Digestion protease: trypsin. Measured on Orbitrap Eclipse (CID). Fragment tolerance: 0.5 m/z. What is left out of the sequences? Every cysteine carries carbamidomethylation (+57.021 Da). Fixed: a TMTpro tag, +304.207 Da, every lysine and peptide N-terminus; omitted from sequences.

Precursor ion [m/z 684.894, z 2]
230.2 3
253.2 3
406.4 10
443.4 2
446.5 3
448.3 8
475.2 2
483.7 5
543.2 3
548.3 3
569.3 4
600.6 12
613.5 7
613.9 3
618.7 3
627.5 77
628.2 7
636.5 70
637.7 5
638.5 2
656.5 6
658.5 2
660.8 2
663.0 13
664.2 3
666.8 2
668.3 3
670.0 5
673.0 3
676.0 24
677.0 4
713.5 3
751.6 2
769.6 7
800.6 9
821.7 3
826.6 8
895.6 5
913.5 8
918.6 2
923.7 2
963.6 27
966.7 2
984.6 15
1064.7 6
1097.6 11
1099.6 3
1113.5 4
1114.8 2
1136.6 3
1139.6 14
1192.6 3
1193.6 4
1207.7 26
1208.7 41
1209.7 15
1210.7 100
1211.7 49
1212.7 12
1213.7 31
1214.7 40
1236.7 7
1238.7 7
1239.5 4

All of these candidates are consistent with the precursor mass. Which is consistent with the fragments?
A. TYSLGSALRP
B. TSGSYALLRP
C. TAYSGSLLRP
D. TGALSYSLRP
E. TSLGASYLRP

Choice A, TYSLGSALRP.

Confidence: secure, 99%
Fragment ions:
406.4 b1
569.3 b2
600.6 y6
627.5 b9++
656.5 b3
676.0 precursor-H2O++
713.5 y7
751.6 b4-H2O
769.6 b4
800.6 y8
826.6 b5
895.6 b6-H2O
913.5 b6
963.6 y9
966.7 b7-H2O
984.6 b7
1097.6 b8
1236.7 b9-NH3